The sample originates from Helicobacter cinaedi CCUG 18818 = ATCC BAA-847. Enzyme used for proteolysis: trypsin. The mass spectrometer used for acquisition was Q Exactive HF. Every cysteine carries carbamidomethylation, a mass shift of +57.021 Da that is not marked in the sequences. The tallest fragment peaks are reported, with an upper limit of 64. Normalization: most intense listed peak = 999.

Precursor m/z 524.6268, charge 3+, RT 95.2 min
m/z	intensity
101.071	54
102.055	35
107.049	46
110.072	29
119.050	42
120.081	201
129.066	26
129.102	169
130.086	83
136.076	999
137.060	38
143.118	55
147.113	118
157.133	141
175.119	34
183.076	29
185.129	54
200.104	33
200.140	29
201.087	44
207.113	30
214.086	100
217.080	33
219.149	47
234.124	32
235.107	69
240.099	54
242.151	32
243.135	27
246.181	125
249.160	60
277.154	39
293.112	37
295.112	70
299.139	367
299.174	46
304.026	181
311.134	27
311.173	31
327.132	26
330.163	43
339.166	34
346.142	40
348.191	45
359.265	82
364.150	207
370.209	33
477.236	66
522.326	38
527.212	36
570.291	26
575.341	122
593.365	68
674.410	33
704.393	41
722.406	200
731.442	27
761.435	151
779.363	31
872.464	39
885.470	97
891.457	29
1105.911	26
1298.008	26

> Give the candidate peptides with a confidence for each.
ALQGIEAQSVSELVK
Posterior probability: 99%

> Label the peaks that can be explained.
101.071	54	immonium Q
102.055	35	immonium E
107.049	46	unknown
110.072	29	unknown
119.050	42	unknown
120.081	201	unknown
129.066	26	unknown
129.102	169	y1-H2O
130.086	83	y1-NH3
136.076	999	unknown
137.060	38	unknown
143.118	55	unknown
147.113	118	y1
157.133	141	a2
175.119	34	unknown
183.076	29	unknown
185.129	54	b2
200.104	33	unknown
200.140	29	unknown
201.087	44	unknown
207.113	30	unknown
214.086	100	unknown
217.080	33	unknown
219.149	47	unknown
234.124	32	unknown
235.107	69	unknown
240.099	54	unknown
242.151	32	unknown
243.135	27	unknown
246.181	125	y2
249.160	60	unknown
277.154	39	unknown
293.112	37	unknown
295.112	70	unknown
299.139	367	unknown
299.174	46	unknown
304.026	181	unknown
311.134	27	unknown
311.173	31	unknown
327.132	26	unknown
330.163	43	unknown
339.166	34	unknown
346.142	40	unknown
348.191	45	unknown
359.265	82	y3
364.150	207	unknown
370.209	33	b4
477.236	66	unknown
522.326	38	unknown
527.212	36	unknown
570.291	26	unknown
575.341	122	y5
593.365	68	unknown
674.410	33	y6
704.393	41	unknown
722.406	200	unknown
731.442	27	unknown
761.435	151	y7
779.363	31	unknown
872.464	39	unknown
885.470	97	unknown
891.457	29	unknown
1105.911	26	unknown
1298.008	26	unknown

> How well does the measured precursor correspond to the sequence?
Error in ppm: +1.2 (calculated m/z 524.6262).

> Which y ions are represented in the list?
y1, y2, y3, y5, y6 and y7.